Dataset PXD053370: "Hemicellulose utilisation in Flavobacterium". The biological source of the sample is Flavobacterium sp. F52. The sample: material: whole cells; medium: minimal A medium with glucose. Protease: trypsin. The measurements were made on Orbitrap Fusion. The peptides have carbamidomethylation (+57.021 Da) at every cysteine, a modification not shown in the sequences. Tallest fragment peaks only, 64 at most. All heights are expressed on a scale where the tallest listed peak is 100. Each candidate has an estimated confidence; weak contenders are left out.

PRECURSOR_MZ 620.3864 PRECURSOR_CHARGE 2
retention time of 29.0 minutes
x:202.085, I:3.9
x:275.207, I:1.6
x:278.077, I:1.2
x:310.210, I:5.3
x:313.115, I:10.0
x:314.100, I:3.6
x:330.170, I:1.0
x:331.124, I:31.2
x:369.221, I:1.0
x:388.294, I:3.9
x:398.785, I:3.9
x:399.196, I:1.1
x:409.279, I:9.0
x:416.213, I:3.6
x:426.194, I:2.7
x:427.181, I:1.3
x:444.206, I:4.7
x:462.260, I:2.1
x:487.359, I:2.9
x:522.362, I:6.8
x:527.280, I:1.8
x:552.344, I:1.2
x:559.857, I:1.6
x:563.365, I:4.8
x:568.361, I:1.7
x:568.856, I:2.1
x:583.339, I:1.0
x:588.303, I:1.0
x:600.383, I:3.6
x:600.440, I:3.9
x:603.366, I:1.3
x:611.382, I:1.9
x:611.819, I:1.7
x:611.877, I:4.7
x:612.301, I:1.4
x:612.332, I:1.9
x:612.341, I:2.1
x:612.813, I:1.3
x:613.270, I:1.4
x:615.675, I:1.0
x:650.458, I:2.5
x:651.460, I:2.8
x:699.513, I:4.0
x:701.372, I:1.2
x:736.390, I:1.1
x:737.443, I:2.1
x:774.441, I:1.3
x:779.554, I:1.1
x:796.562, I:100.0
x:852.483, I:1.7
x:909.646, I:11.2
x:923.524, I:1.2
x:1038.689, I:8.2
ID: NSEIPVLVIKK (0.99)
Formula: C57H102N14O16 | Monoisotopic mass: 1238.7598 Da | Error: -1.3 ppm | Cleavages seen: 9 of 10 | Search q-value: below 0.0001 | Neutral mass: 1238.758 Da | Stretches of unproven order: none
Marked peaks: 202.085 b2, 275.207 y2, 310.210 internal IPV, 313.115 b3-H2O, 314.100 b3-NH3, 331.124 b3, 388.294 y3, 398.785 y7 2+, 409.279 internal PVLV, 416.213 a4, 426.194 b4-H2O, 427.181 b4-NH3, 444.206 b4, 487.359 y4, 522.362 internal PVLVI, 563.365 y10 2+, 600.440 y5, 611.382 precursor-H2O 2+, 611.877 precursor-NH3 2+, 650.458 internal PVLVIK, 699.513 y6, 736.390 b7-NH3, 796.562 y7, 852.483 b8, 909.646 y8, 1038.689 y9